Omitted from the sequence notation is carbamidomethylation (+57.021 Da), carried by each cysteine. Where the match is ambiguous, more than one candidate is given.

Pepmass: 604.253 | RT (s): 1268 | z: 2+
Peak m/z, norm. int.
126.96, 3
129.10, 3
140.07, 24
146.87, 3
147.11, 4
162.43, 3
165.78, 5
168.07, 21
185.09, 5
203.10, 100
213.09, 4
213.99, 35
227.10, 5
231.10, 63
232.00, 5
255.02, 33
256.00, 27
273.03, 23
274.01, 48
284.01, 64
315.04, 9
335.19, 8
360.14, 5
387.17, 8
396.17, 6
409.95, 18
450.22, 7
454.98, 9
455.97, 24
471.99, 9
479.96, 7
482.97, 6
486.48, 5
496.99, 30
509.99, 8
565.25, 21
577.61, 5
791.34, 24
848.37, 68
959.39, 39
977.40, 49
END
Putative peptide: TEEGPEDDSTK - very high
Molecular formula: C47H74N12O25 | Intensity explained: 49% | Source protein: U6 snRNA phosphodiesterase 1 (USB1, Q9BQ65) | Location: 56-66
Interpreted peaks:
y1-H2O	129.10
y1	147.11
a2	203.10
b2-H2O	213.09
int PE	227.10
b2	231.10
y3	335.19
b3	360.14
y7-H2O++	387.17
y7++	396.17
y4	450.22
y5	565.25
y7	791.34
y8	848.37
y9-H2O	959.39
y9	977.40

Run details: Sample: Homo sapiens. Fragmented using HCD.